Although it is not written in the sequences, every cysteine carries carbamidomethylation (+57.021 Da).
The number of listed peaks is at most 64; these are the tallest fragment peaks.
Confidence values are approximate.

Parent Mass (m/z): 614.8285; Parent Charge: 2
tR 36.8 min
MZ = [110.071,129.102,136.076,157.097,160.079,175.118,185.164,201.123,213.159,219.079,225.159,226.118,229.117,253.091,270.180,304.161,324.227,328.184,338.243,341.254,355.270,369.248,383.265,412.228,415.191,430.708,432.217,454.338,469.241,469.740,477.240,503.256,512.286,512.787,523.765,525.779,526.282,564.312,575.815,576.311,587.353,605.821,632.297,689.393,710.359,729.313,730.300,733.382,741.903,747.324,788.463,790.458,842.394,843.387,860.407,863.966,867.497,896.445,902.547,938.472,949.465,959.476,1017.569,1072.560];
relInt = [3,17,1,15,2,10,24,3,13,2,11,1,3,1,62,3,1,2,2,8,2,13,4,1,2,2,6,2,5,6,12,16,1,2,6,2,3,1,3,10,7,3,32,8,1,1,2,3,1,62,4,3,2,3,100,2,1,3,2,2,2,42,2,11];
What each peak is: 175.118 [y1], 304.161 [y2], 432.217 [y3], 503.256 [y4], 632.297 [y5], 747.324 [y6], 860.407 [y7], 430.708 [y7++], 959.476 [y8], 1072.560 [y9], 157.097 [b2], 270.180 [b3], 369.248 [b4], 415.191 [y3-NH3], 729.313 [y6-H2O], 730.300 [y6-NH3], 842.394 [y7-H2O], 843.387 [y7-NH3], 129.102 [a2], 341.254 [a4], 605.821 [parent-H2O++], 185.164 [internal-VL-CO], 201.123 [internal-LD-CO], 213.159 [internal-VL], 229.117 [internal-LD], 328.184 [internal-VLD]
Rank 1: GVLVLDEAQER, 99%
Molecular formula: C52H89N15O19
Theoretical neutral mass: 1227.6459 Da
Mass error: -2.8 ppm
Share of listed intensity explained: 78%
Precursor neutral mass: 1227.642 Da
Stretches of unproven order: G1-V2

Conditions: Organism: Homo sapiens. Fragmentation | HCD.